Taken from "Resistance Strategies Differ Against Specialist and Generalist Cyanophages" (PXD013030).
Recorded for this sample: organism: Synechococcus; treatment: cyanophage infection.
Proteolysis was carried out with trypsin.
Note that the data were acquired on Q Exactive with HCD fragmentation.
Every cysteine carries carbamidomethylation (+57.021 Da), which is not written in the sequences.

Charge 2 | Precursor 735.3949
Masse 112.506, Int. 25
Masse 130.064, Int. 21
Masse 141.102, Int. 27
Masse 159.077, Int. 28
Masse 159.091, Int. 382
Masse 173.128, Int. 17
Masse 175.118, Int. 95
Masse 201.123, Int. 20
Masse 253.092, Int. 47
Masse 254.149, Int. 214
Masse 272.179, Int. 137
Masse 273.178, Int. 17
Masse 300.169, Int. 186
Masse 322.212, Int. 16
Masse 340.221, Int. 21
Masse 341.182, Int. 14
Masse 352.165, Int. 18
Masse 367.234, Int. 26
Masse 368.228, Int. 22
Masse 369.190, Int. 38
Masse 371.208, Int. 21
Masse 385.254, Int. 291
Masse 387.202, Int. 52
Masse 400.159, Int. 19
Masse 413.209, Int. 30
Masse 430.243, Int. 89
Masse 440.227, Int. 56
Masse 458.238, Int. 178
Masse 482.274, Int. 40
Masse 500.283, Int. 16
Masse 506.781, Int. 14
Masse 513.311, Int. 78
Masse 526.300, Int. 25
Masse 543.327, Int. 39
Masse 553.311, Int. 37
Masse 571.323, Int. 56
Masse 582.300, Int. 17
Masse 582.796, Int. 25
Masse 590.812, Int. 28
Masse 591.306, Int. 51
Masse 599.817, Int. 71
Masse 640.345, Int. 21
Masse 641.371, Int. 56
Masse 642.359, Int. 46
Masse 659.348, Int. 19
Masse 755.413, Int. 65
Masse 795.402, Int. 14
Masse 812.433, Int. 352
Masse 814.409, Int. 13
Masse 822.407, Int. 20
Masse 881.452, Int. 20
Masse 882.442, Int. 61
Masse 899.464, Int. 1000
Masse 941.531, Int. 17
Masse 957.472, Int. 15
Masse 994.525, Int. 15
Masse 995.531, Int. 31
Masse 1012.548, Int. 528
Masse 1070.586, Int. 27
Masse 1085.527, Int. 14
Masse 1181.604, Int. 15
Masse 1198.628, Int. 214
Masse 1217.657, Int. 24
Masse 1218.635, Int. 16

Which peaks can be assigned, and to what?
175.118 [y1], 385.254 [y3], 513.311 [y4], 641.371 [y5], 755.413 [y6], 812.433 [y7], 899.464 [y8], 1012.548 [y9], 506.781 [y9++], 1198.628 [y10], 599.817 [y10++], 159.077 [b2], 458.238 [b4], 571.323 [b5], 957.472 [b9], 1085.527 [b10], 368.228 [y3-NH3], 795.402 [y7-NH3], 881.452 [y8-H2O], 882.442 [y8-NH3], 995.531 [y9-NH3], 1181.604 [y10-NH3], 590.812 [y10-H2O++], 591.306 [y10-NH3++], 254.149 [b3-H2O], 440.227 [b4-H2O], 553.311 [b5-H2O], 640.345 [b6-H2O], 430.243 [a4], 543.327 [a5], 173.128 [internal SI-CO], 201.123 [internal SI], 300.169 [internal IW], 369.190 [internal SIW-H2O], 387.202 [internal SIW], 500.283 [internal SIWL], 159.091 [immonium W]

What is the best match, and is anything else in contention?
{"ASIWLSGNQQPLR": "near certain"}

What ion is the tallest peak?
Assignment for m/z 899.464: y8, i.e. the last 8 residues (SGNQQPLR), charge 1+.